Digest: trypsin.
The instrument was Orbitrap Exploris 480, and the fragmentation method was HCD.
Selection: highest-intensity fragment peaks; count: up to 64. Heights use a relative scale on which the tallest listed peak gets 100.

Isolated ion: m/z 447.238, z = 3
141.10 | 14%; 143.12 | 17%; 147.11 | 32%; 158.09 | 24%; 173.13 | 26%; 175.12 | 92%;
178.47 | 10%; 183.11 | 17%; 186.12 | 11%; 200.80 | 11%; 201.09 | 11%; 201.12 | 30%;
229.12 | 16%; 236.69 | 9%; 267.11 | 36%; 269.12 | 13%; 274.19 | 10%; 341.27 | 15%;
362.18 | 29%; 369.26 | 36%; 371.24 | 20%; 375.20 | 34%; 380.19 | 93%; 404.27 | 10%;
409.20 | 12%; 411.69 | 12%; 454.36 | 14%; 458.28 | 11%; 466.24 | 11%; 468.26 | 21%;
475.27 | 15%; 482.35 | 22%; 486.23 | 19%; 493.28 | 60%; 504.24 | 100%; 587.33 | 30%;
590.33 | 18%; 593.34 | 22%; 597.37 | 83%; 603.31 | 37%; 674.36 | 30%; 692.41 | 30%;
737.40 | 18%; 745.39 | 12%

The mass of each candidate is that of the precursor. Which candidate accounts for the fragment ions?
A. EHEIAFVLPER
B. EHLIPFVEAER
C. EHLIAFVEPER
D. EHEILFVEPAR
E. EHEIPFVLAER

EHLIPFVEAER, option B. Count of matched b and y ions: 2 for A, 9 for B, 4 for C, 2 for D and 3 for E.

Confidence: 99%
Peaks accounted for: 504.24 = y(4); 380.19 = b(3); 175.12 = y(1); 493.28 = b(4); 603.31 = y(5); 267.11 = b(2); 375.20 = y(3); 201.12 = int VE-CO; 362.18 = b(3)-H2O; 158.09 = y(1)-NH3; 486.23 = y(4)-H2O; 590.33 = b(5); 737.40 = b(6); 229.12 = int VE; 475.27 = b(4)-H2O; 201.09 = int EA